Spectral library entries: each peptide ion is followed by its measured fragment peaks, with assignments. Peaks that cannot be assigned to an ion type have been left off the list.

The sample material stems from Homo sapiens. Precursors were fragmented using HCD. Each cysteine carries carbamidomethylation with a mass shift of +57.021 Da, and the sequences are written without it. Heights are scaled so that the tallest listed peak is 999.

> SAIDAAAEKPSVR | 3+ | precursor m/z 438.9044
[115.087:33] AA-CO internal
[131.082:822] a(2)
[143.082:67] AA internal
[157.134:82] AI-CO internal
[159.077:439] b(2)
[175.119:130] y(1)
[185.092:17] PS internal
[185.129:39] AI internal
[187.072:162] DA internal
[201.087:39] AE internal
[201.124:165] ID-CO internal
[214.119:31] AAA internal
[229.119:202] ID internal
[254.149:31] b(3)-H2O
[258.109:192] DAA internal
[272.163:36] b(3)
[300.156:169] AID internal
[329.146:136] DAAA internal
[343.161:16] AAAE internal
[361.218:16] y(3)
[371.194:54] AIDA internal
[393.728:191] y(7)++
[429.246:279] y(8)++
[441.246:27] y(4)-NH3
[442.230:40] EKPS internal
[456.256:33] y(9)-NH3++
[458.273:653] y(4)
[464.765:530] y(9)++
[513.268:54] y(10)-H2O++
[522.279:999] y(10)++
[569.816:29] y(11)-H2O++
[578.821:704] y(11)++
[586.368:334] y(5)
[614.338:90] y(12)++
[715.410:356] y(6)
[769.428:26] y(7)-NH3
[786.446:431] y(7)
[857.483:186] y(8)
[928.521:122] y(9)
[1043.549:90] y(10)
Assignment confidence: 99%

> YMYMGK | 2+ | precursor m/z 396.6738
[129.102:211] y(1)-H2O
[130.086:69] y(1)-NH3
[136.075:999] Imm-Y
[147.112:105] y(1)
[186.123:97] y(2)-H2O
[204.134:579] y(2)
[267.115:686] a(2)
[295.110:225] b(2)
[335.174:383] y(3)
[352.133:18] YMG internal
[498.237:602] y(4)
[629.276:291] y(5)
Assignment confidence: 99%

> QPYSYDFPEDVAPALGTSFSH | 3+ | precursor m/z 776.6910
[110.072:134] Imm-H
[120.082:186] Imm-F
[136.077:189] Imm-Y
[141.103:241] AP-CO internal
[156.078:314] y(1)
[169.098:343] AP internal
[187.109:58] DV-CO internal
[199.109:82] PE-CO internal
[209.093:24] b(2)-NH3
[215.104:39] DV internal
[223.109:93] YS-CO internal
[225.100:105] y(2)-H2O
[226.120:17] b(2)
[227.104:131] PE internal
[233.094:51] YS-H2O internal
[235.111:32] SF internal
[240.135:50] APA internal
[243.111:186] y(2)
[251.104:38] YS internal
[282.183:79] PAL internal
[324.121:22] PED-H2O internal
[342.131:999] PED internal
[353.221:15] APAL internal
[366.132:53] SYD internal
[372.158:16] b(3)-NH3
[389.185:15] b(3)
[390.177:87] y(3)
[449.730:18] y(9)-H2O++
[458.733:148] y(9)++
[459.187:19] b(4)-NH3
[477.210:95] y(4)
[489.203:76] DFPE internal
[512.240:15] PEDVA internal
[529.199:39] YSYD internal
[578.264:73] y(5)
[617.265:96] y(6)-H2O
[622.256:58] b(5)-NH3
[626.250:43] PYSYD internal
[635.281:326] y(6)
[730.356:62] y(7)-H2O
[736.301:116] b(6)-H2O
[737.288:156] b(6)-NH3
[748.368:247] y(7)
[754.308:69] b(6)
[819.406:145] y(8)
[883.368:231] b(7)-H2O
[898.442:64] y(9)-H2O
[901.377:300] b(7)
[916.458:402] y(9)
[987.492:53] y(10)
[1224.491:105] b(10)-H2O
[1242.508:96] b(10)
[1243.509:101] b(10) M+1
Assignment confidence: 99%

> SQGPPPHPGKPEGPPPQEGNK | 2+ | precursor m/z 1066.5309
[110.072:40] Imm-H
[127.087:32] GP-CO internal
[129.102:34] y(1)-H2O
[155.082:46] GP internal
[216.098:66] b(2)
[226.118:27] PQ internal
[244.130:35] y(2)-NH3
[261.156:29] y(2)
[273.121:31] b(3)
[318.176:51] y(3)
[447.222:46] y(4)
[486.247:116] PPHPG internal
[672.333:129] y(6)
[673.341:220] b(14)-H2O++
[683.327:45] b(7)-H2O
[701.337:923] b(7)
[751.377:29] y(7)-H2O
[769.381:234] y(7)
[833.414:31] y(16)++
[843.427:36] b(17)++
[866.440:336] y(8)
[881.947:229] y(17)++
[899.423:33] b(18)-NH3++
[907.948:267] b(18)++
[921.960:53] y(18)-NH3++
[923.459:449] y(9)
[930.472:536] y(18)++
[936.455:45] b(19)++
[950.477:43] y(19)-NH3++
[958.985:535] y(19)++
[983.505:310] b(10)
[993.479:266] b(20)++
[1131.542:44] y(11)-H2O
[1149.556:453] y(11)
[1209.604:295] b(12)
[1266.625:269] b(13)
[1334.675:47] y(13)
[1363.674:102] b(14)
[1414.704:57] y(14)-NH3
[1431.723:999] y(14)
[1460.726:39] b(15)
[1665.839:124] y(16)
[1685.861:39] b(17)
[1762.883:61] y(17)
[1763.883:111] y(17) M+1
Assignment confidence: 99%

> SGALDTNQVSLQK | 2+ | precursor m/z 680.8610
[117.066:50] a(2)
[129.103:70] y(1)-H2O
[130.087:67] y(1)-NH3
[145.061:350] b(2)
[147.113:150] y(1)
[157.134:102] AL-CO internal
[185.130:62] AL internal
[198.088:37] b(3)-H2O
[201.124:42] SL internal
[216.099:999] b(3)
[217.082:30] DT internal
[229.119:67] LD internal
[242.150:74] LQ internal
[243.110:46] NQ internal
[257.162:93] y(2)-H2O
[258.145:147] y(2)-NH3
[275.172:171] y(2)
[300.157:54] ALD internal
[301.188:170] a(4)
[311.172:17] b(4)-H2O
[313.115:38] DTN-H2O internal
[329.182:116] b(4)
[331.125:68] DTN internal
[342.177:17] NQV internal
[344.157:37] TNQ internal
[357.178:32] GALD internal
[388.257:164] y(3)
[416.216:15] a(5)
[426.198:82] b(5)-H2O
[428.252:14] QVSL internal
[443.226:31] TNQV internal
[444.209:119] b(5)
[458.262:16] y(4)-NH3
[459.183:49] DTNQ internal
[475.289:707] y(4)
[507.765:45] y(9)-H2O++
[527.249:56] b(6)-H2O
[545.256:30] b(6)
[564.312:72] y(10)-H2O++
[573.317:27] y(10)++
[574.359:250] y(5)
[641.296:40] b(7)-H2O
[642.280:13] b(7)-NH3
[659.302:31] b(7)
[671.850:36] precursor-H2O++
[672.348:39] precursor-NH3++
[684.409:16] y(6)-H2O
[685.392:65] y(6)-NH3
[702.417:140] y(6)
[769.349:16] b(8)-H2O
[770.333:34] b(8)-NH3
[787.362:35] b(8)
[799.430:31] y(7)-NH3
[816.459:326] y(7)
[868.417:31] b(9)-H2O
[869.406:34] b(9)-NH3
[886.430:48] b(9)
[899.505:13] y(8)-H2O
[917.507:555] y(8)
[955.450:13] b(10)-H2O
[956.436:13] b(10)-NH3
[1014.520:139] y(9)-H2O
[1015.512:149] y(9)-NH3
[1032.534:993] y(9)
[1127.612:32] y(10)-H2O
[1128.598:31] y(10)-NH3
[1145.621:192] y(10)
[1216.659:16] y(11)
Assignment confidence: 99%